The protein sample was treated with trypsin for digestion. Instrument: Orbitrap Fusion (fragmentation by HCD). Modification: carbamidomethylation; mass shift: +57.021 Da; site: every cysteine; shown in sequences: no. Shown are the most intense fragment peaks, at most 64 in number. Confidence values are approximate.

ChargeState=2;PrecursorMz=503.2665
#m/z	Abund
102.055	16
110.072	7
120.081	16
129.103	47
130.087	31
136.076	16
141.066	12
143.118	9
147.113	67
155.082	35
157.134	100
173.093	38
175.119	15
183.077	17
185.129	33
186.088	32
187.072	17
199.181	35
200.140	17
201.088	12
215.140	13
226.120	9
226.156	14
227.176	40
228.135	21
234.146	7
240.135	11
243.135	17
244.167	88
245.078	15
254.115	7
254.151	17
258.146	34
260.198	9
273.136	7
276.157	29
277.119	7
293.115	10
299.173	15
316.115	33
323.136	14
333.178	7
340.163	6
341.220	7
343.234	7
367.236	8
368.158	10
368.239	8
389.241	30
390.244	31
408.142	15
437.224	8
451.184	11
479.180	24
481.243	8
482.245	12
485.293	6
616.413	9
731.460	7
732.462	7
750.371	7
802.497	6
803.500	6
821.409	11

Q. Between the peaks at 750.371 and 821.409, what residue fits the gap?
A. Gap 71.038: alanine (A), residue mass 71.037.

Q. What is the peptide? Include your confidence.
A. ALADEYVPK (99%)

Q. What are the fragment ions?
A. {"y1": 147.11, "y2": 244.17, "y3": 343.23, "y6": 750.37, "y7": 821.41, "b2": 185.13, "y1-H2O": 129.10, "y1-NH3": 130.09, "y2-H2O": 226.16, "a2": 157.13, "int ADE": 316.12, "int DEY": 408.14, "int ADEY": 479.18, "E immonium": 102.06, "Y immonium": 136.08}

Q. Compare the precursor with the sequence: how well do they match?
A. The calculated m/z equals 503.2662; accordingly, the error equals +0.6 ppm.